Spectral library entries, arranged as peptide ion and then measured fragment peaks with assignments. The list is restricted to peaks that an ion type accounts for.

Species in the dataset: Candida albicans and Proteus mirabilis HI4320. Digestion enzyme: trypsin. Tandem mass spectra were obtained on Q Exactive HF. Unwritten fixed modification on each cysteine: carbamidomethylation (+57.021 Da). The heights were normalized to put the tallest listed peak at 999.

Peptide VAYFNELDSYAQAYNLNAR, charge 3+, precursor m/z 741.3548
> mz=136.076 int=999 immonium Y
> mz=750.391 int=321 y6
> mz=821.425 int=272 y7
> mz=587.326 int=183 y5
> mz=120.081 int=172 immonium F
> mz=175.119 int=136 y1
> mz=949.490 int=119 y8
> mz=473.282 int=110 y4
> mz=143.117 int=86 a2
> mz=1020.517 int=79 y9
> mz=360.197 int=73 y3
> mz=200.102 int=72 int AQ
> mz=207.112 int=71 int AY-CO
> mz=334.174 int=63 b3
> mz=171.112 int=61 b2
> mz=244.093 int=59 int NE
> mz=391.162 int=55 int FNE
> mz=262.119 int=54 int FN
> mz=724.333 int=53 b6
> mz=343.171 int=51 y3-NH3
> mz=932.459 int=44 y8-NH3
> mz=707.306 int=43 b6-NH3
> mz=278.114 int=39 int YN
> mz=246.156 int=39 y2
> mz=357.177 int=35 int NEL
> mz=235.105 int=34 int AY
> mz=158.093 int=31 y1-NH3
Confidence: very strong